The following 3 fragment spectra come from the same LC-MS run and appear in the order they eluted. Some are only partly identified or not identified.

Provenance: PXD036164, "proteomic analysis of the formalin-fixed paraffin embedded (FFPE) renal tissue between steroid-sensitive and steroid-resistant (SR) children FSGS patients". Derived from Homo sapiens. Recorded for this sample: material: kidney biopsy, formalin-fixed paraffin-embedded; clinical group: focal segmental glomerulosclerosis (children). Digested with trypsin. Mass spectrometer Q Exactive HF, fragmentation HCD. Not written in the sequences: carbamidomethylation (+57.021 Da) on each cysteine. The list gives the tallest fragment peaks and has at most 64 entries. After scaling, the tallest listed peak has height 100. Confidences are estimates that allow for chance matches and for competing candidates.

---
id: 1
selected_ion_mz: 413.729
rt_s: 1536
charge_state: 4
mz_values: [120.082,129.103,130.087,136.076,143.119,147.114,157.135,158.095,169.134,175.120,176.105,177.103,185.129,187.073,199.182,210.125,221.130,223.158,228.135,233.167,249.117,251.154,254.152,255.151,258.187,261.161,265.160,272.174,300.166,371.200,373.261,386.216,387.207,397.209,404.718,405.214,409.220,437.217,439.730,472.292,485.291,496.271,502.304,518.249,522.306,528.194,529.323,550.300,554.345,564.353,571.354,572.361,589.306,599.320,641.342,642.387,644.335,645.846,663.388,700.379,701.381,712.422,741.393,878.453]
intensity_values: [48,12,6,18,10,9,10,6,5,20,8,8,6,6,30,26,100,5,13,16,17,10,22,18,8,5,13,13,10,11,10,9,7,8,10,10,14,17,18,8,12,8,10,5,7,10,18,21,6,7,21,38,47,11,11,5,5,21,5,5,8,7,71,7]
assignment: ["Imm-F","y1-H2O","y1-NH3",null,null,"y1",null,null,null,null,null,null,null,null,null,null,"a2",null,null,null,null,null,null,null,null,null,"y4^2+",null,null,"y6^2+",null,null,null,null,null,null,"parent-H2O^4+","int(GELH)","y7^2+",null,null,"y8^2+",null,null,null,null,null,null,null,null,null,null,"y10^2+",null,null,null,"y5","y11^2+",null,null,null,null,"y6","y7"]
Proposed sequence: TFIIGELHPDD[Methyl]RPK
Estimated confidence: 0.55
Close rivals: TFIIGELHPDDR[Methyl]PK [0.20]; TFIIGELHPDDRPK[Methyl] [0.10]; TFIIGELHPD[Methyl]DRPK [0.05]
The peaks do not settle the modification site.

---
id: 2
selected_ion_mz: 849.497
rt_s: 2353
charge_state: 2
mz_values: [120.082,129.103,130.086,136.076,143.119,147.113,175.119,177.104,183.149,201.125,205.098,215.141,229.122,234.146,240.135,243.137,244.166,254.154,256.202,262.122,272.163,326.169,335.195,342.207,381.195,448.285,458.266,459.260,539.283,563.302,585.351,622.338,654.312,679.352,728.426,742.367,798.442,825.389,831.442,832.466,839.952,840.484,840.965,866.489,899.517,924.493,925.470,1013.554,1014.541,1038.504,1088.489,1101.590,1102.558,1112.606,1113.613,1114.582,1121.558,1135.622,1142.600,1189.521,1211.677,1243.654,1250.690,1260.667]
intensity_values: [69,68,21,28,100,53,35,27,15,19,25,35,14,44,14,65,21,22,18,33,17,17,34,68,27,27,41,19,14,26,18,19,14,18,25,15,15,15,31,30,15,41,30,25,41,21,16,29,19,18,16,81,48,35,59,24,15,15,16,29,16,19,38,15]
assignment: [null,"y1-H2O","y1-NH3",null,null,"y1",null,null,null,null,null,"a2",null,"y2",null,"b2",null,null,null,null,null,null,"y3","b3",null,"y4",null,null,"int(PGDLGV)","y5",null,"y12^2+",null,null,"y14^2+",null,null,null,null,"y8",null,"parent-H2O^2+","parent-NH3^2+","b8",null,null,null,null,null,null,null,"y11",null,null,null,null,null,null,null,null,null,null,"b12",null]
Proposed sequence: IEVIK[Methyl]PGDLGVDLTSK
Estimated confidence: 0.85
Close rivals: anything else [0.15]

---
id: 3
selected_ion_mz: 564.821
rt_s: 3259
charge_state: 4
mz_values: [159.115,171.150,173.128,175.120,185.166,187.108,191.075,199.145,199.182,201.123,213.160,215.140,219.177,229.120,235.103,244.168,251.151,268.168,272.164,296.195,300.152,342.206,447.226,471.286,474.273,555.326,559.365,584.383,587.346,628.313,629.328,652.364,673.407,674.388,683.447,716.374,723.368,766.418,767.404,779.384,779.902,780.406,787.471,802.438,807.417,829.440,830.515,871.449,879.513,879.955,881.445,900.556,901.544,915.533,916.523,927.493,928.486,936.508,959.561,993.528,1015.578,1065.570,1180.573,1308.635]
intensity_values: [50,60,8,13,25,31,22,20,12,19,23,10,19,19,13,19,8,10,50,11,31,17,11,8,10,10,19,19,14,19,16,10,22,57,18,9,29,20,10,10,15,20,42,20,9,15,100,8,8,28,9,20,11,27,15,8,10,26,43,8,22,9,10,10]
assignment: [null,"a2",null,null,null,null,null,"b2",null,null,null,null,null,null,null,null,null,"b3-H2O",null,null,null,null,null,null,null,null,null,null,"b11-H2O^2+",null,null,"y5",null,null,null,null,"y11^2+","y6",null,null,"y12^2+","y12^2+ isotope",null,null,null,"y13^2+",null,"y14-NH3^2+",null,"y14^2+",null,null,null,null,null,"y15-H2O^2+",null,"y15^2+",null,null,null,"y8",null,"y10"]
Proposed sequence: VVSVLTVLHQDWLNGK[Methyl]E[Methyl]YK
Estimated confidence: 0.65
Close rivals: VVSVLTVLHQDWLNGK[Methyl]EYK[Methyl] [0.15]; VVSVLTVLHQDWLNGKE[Methyl]YK[Methyl] [0.05]; anything else [0.15]
The peaks do not settle the modification site.